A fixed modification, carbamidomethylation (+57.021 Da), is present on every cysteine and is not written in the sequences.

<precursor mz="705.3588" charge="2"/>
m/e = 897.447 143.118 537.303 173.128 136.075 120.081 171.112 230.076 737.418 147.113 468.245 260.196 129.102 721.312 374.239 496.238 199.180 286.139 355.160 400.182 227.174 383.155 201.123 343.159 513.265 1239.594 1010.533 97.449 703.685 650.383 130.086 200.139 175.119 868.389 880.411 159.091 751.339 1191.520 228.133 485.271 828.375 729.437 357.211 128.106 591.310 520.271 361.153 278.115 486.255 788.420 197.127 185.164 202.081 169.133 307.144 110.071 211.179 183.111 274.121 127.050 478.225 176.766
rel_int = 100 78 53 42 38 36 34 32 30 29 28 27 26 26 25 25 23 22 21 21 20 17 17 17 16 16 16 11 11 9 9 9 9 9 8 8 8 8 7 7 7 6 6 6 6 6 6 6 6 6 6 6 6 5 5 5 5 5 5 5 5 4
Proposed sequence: GLDNICSIYNLK
Est. probability: 99%
Modified residues: only the fixed ones; Chemical formula: C61H100N16O20S; Monoisotopic mass: 1408.7021 Da; Precursor mass error: +0.7 ppm; Share of listed intensity explained: 71%; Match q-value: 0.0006; Precursor neutral mass: 1408.703 Da; Order not fixed by the main ion series: G1-L2
What each peak is: {"129.102": "y1-H2O", "130.086": "y1-NH3", "136.075": "imm. Y", "143.118": "a2", "147.113": "y1", "171.112": "b2", "173.128": "SI-CO internal", "183.111": "SI-H2O internal", "200.139": "NI-CO internal", "201.123": "SI internal", "202.081": "DN-CO internal", "228.133": "NI internal", "230.076": "DN internal", "260.196": "y2", "274.121": "IC internal", "278.115": "YN internal", "286.139": "b3", "343.159": "LDN internal", "357.211": "y3-NH3", "361.153": "ICS internal", "374.239": "y3", "383.155": "b4-NH3", "400.182": "b4", "485.271": "a5", "496.238": "b5-NH3", "513.265": "b5", "520.271": "y4-NH3", "537.303": "y4", "650.383": "y5", "737.418": "y6", "897.447": "y7", "1010.533": "y8", "1239.594": "y10"}

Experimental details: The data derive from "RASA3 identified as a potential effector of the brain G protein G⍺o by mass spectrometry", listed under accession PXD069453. Taxonomy: Mus musculus. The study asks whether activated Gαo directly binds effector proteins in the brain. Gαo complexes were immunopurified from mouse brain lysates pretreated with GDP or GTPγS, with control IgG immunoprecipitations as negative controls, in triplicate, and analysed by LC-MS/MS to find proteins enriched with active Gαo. The sample: material: whole brain lysate immunoprecipitate; treatment: anti-Gαo IP, GDP; dose: 100 µM nucleotide; extract: gel plug in-gel tryptic digest. Digest: trypsin. Instrument | Q Exactive Plus.